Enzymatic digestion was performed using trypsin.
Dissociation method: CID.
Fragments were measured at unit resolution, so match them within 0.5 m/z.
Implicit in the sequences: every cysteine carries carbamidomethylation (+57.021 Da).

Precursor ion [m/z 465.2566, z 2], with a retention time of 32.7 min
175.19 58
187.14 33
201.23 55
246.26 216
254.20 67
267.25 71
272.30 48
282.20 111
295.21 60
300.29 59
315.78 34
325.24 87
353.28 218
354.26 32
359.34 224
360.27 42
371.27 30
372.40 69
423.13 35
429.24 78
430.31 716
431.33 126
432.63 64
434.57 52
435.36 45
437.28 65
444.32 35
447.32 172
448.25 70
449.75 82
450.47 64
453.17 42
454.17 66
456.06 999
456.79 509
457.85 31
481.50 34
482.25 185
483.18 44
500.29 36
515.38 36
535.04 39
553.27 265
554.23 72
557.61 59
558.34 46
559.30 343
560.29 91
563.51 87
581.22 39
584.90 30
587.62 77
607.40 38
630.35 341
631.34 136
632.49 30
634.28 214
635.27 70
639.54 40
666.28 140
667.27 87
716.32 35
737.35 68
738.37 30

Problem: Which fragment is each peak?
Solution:
175.19: y1
246.26: y2
359.34: y3
430.31: y4
559.30: y5
630.35: y6
187.14: b2
300.29: b3
371.27: b4
500.29: b5
282.20: b3-H2O
353.28: b4-H2O
482.25: b5-H2O
553.27: b6-H2O
666.28: b7-H2O
737.35: b8-H2O
456.06: precursor-H2O 2+
354.26: b4-H2O iso1
360.27: y3 iso1
431.33: y4 iso1
483.18: b5-H2O iso1
554.23: b6-H2O iso1
560.29: y5 iso1
631.34: y6 iso1
738.37: b8-H2O iso1

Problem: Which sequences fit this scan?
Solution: EGIAEALAR 99%

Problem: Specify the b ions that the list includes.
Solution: b2, b3, b4 and b5.

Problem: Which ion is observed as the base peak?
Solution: m/z 456.06 is precursor-H2O 2+: the whole peptide after loss of water.

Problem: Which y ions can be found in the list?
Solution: y1, y2, y3, y4, y5 and y6.

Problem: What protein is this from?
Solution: FAD-binding PCMH-type domain-containing protein (CHLRE_08g370550v5, A0A2K3DH85), residues 425 to 433.